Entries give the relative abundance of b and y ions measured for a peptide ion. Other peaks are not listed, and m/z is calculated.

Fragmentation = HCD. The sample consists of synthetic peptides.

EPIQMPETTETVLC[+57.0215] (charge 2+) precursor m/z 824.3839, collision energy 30
179.048 ... 956 y1+
292.133 ... 999 y2+
468.245 ... 43 b4+
599.286 ... 196 b5+
825.381 ... 89 b7+
926.429 ... 82 b8+
1156.519 ... 85 b10+
1257.567 ... 91 b11+
1356.635 ... 66 b12+

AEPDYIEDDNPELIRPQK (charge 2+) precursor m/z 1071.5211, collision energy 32
147.113 ... 22 y1+
201.087 ... 175 b2+
298.140 ... 18 b3+
372.224 ... 365 y3+
413.167 ... 61 b4+
528.325 ... 626 y4+
576.230 ... 295 b5+
605.333 ... 14 y10++
641.409 ... 263 y5+
662.846 ... 28 y11++
689.314 ... 137 b6+
727.368 ... 57 y12++
754.493 ... 244 y6+
783.910 ... 51 y13++
818.357 ... 35 b7+
865.441 ... 193 y14++
883.536 ... 76 y7+
922.955 ... 23 y15++
933.384 ... 17 b8+
971.481 ... 999 y16++
980.589 ... 896 y8+
1036.003 ... 19 y17++
1048.411 ... 26 b9+
1094.632 ... 524 y9+
1162.453 ... 32 b10+
1209.659 ... 329 y10+
1324.686 ... 377 y11+
1453.728 ... 750 y12+
1566.812 ... 275 y13+
1729.875 ... 69 y14+
1770.818 ... 30 b15+
1844.902 ... 33 y15+
1941.955 ... 40 y16+

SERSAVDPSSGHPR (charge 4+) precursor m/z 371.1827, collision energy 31
175.119 ... 144 y1+
205.119 ... 22 y3++
217.082 ... 38 b2+
233.630 ... 46 y4++
246.461 ... 202 y7+++
266.130 ... 61 b5++
272.172 ... 481 y2+
277.146 ... 117 y5++
320.662 ... 186 y6++
369.188 ... 514 y7++
373.177 ... 125 b7++
373.183 ... 125 b3+
409.231 ... 72 y3+
426.702 ... 80 y8++
460.215 ... 221 b4+
466.252 ... 255 y4+
531.252 ... 999 b5+
553.284 ... 600 y5+
630.321 ... 177 b6+
640.316 ... 985 y6+
737.369 ... 69 y7+
745.348 ... 131 b7+

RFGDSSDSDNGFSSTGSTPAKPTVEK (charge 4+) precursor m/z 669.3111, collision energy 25
147.113 ... 18 y1+
276.155 ... 15 y2+
282.132 ... 7 b5++
304.177 ... 10 b2+
325.648 ... 3 b6++
361.198 ... 7 b3+
383.162 ... 25 b7++
426.678 ... 33 b8++
435.258 ... 18 y8++
463.912 ... 5 y14+++
476.225 ... 58 b4+
476.271 ... 4 y4+
484.191 ... 21 b9++
485.782 ... 9 y9++
512.935 ... 32 y15+++
529.298 ... 11 y10++
541.213 ... 39 b10++
557.809 ... 112 y11++
563.257 ... 58 b5+
569.723 ... 222 b11++
569.956 ... 13 y17+++
573.324 ... 34 y5+
608.333 ... 158 y12++
637.309 ... 5 y19+++
643.258 ... 31 b12++
650.289 ... 86 b6+
651.849 ... 357 y13++
686.774 ... 18 b13++
695.365 ... 999 y14++
701.419 ... 6 y6+
765.316 ... 155 b7+
768.899 ... 200 y15++
772.456 ... 3 y7+
797.410 ... 285 y16++
852.348 ... 66 b8+
854.431 ... 103 y17++
869.509 ... 69 y8+
911.945 ... 39 y18++
955.461 ... 21 y19++
967.375 ... 103 b9+
970.557 ... 10 y9+
1012.974 ... 7 y20++
1057.589 ... 4 y10+
1081.418 ... 21 b10+
1114.610 ... 9 y11+
1138.440 ... 107 b11+
1215.658 ... 3 y12+
1285.508 ... 4 b12+
1372.540 ... 3 b13+

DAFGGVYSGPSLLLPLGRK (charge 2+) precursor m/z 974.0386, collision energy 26
187.071 ... 8 b2+
334.140 ... 37 b3+
360.235 ... 82 y3+
391.161 ... 39 b4+
448.183 ... 153 b5+
473.319 ... 12 y4+
547.251 ... 235 b6+
547.358 ... 13 y10++
570.372 ... 999 y5+
575.869 ... 10 y11++
619.385 ... 32 y12++
683.456 ... 213 y6+
700.917 ... 186 y13++
710.314 ... 130 b7+
750.451 ... 77 y14++
778.962 ... 116 y15++
796.540 ... 117 y7+
797.346 ... 92 b8+
807.472 ... 288 y16++
854.368 ... 54 b9+
881.007 ... 282 y17++
900.986 ... 30 b18++
909.624 ... 33 y8+
916.525 ... 405 y18++
996.656 ... 10 y9+
1038.453 ... 12 b11+
1093.709 ... 233 y10+
1150.731 ... 337 y11+
1151.537 ... 34 b12+
1237.763 ... 350 y12+
1264.621 ... 110 b13+
1377.705 ... 156 b14+
1400.826 ... 395 y13+
1474.758 ... 12 b15+
1499.894 ... 27 y14+
1613.937 ... 13 y16+

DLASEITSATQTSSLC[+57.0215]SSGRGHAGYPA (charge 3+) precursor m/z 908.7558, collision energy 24
187.108 ... 105 y2+
229.118 ... 316 b2+
300.155 ... 252 b3+
387.187 ... 76 b4+
516.230 ... 180 b5+
629.314 ... 133 b6+
730.362 ... 71 b7+
753.841 ... 59 y15++
804.365 ... 85 y16++
817.394 ... 34 b8+
868.394 ... 73 y17++
918.918 ... 242 y18++
954.437 ... 162 y19++
972.465 ... 32 y10+
989.479 ... 42 b10+
997.953 ... 468 y20++
1048.477 ... 999 y21++
1059.497 ... 30 y11+
1105.019 ... 521 y22++
1169.540 ... 207 y23++
1213.056 ... 332 y24++
1248.575 ... 237 y25++
1269.580 ... 38 b25++

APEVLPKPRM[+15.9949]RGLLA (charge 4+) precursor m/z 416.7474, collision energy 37
169.097 ... 174 b2+
203.139 ... 164 y2+
298.140 ... 214 b3+
385.566 ... 101 y10+++
397.208 ... 97 b4+
465.271 ... 528 y8++
531.648 ... 25 y14+++
577.845 ... 999 y10++
634.387 ... 372 y11++
683.921 ... 362 y12++
748.443 ... 260 y13++

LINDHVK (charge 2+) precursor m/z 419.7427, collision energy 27
147.113 ... 109 y1+
227.175 ... 273 b2+
306.659 ... 24 y5++
363.201 ... 30 y6++
612.310 ... 999 y5+

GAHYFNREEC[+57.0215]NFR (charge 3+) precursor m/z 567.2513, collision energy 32
129.066 ... 23 b2+
175.119 ... 41 y1+
266.125 ... 155 b3+
322.187 ... 10 y2+
429.188 ... 22 b4+
436.230 ... 16 y3+
488.225 ... 8 b8++
505.727 ... 17 y7++
552.747 ... 8 b9++
562.749 ... 63 y8++
576.257 ... 8 b5+
596.261 ... 41 y4+
636.283 ... 420 y9++
689.783 ... 8 b11++
690.299 ... 11 b6+
717.815 ... 999 y10++
725.304 ... 31 y5+
786.344 ... 135 y11++
854.346 ... 30 y6+

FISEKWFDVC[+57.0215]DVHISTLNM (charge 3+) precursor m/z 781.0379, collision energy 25
150.058 ... 564 y1+
261.160 ... 365 b2+
264.101 ... 508 y2+
348.192 ... 59 b3+
477.234 ... 90 b4+
605.329 ... 115 b5+
678.349 ... 92 y6+
791.409 ... 159 b6+
815.408 ... 75 y7+
832.382 ... 238 b13++
888.924 ... 275 b14++
914.476 ... 66 y8+
932.440 ... 214 b15++
932.940 ... 244 y15++
938.477 ... 143 b7+
982.964 ... 234 b16++
1029.503 ... 89 y9+
1039.506 ... 310 b17++
1040.977 ... 105 y17++
1053.504 ... 206 b8+
1096.528 ... 419 b18++
1097.519 ... 999 y18++